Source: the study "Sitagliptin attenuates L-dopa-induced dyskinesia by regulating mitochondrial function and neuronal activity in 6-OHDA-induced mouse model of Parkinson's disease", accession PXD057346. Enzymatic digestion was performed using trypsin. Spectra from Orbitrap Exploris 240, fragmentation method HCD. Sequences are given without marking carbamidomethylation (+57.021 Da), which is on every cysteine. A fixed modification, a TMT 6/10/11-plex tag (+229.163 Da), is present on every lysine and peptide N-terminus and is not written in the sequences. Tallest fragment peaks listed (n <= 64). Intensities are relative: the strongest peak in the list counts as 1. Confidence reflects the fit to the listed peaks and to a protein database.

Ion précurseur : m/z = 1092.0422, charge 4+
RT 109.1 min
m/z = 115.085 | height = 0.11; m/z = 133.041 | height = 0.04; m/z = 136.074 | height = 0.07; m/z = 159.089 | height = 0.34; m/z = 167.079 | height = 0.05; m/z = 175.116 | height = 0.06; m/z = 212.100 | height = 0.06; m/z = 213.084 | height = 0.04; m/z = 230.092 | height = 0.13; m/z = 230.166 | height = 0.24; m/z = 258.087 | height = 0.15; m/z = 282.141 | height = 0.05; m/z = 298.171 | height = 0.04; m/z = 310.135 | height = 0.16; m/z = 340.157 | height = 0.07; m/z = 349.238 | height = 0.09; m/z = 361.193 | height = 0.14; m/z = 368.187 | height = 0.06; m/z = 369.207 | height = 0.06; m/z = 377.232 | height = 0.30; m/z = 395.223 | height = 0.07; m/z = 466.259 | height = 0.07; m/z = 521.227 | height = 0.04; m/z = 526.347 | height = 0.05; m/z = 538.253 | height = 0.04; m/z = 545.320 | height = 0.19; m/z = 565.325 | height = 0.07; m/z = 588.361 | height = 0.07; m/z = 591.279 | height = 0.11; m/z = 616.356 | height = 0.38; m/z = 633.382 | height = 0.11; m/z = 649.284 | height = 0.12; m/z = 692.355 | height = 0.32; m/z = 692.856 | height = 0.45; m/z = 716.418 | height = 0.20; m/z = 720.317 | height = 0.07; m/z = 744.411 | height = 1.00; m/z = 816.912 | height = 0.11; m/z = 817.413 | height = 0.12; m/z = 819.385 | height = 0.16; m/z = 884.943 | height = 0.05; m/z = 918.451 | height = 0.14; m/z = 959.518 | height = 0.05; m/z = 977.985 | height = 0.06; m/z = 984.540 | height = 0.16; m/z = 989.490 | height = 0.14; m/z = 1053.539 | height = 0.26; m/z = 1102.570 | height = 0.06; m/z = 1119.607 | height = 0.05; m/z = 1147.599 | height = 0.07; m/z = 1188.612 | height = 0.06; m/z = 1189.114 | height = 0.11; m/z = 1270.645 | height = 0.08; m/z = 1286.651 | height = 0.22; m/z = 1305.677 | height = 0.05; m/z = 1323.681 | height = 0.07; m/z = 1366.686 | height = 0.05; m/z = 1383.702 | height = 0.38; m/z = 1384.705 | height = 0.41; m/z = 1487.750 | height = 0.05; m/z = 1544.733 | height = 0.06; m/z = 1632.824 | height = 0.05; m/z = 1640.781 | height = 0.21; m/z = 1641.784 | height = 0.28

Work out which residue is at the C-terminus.
R = arginine.

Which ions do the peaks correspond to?
744.411: b5, 692.856: y12++ iso1, 1384.705: y12 iso1, 1383.702: y12, 616.356: b4, 159.089: imm W, 692.355: y12++, 377.232: b1, 1641.784: y14 iso1, 1053.539: b8, 230.166: whole tag, 1286.651: y11, 1640.781: y14, 716.418: a5, 545.320: b3, 819.385: y6, 310.135: PPD internal, 258.087: PC internal, 989.490: y8, 361.193: y2, 918.451: y7, 230.092: PC-CO internal, 649.284: PPDPNQ internal, 1189.114: b18++ iso1, 591.279: y4, 349.238: a1, 395.223: PPSL internal, 136.074: imm Y, 588.361: a4, 340.157: PNQ internal, 466.259: PPSLA internal, 720.317: y5, 565.325: PPSLAV internal, 1102.570: y9, 369.207: PSLA internal, 1188.612: b18++, 175.116: y1, 368.187: PAAQ internal, 212.100: PN internal, 282.141: PPS internal, 526.347: PAK internal, 959.518: b14++, 1366.686: y12-NH3, 521.227: PPDPN internal, 133.041: imm C(cam), 213.084: PD internal, 298.171: PSL internal

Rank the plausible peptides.
FPAAQPPDPNQPAKIETDYWPCPPSLAVVETEWR 99%

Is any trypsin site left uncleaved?
1, C-terminal to K14.

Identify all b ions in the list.
b1, b3, b4, b5, b8, b14 and b18.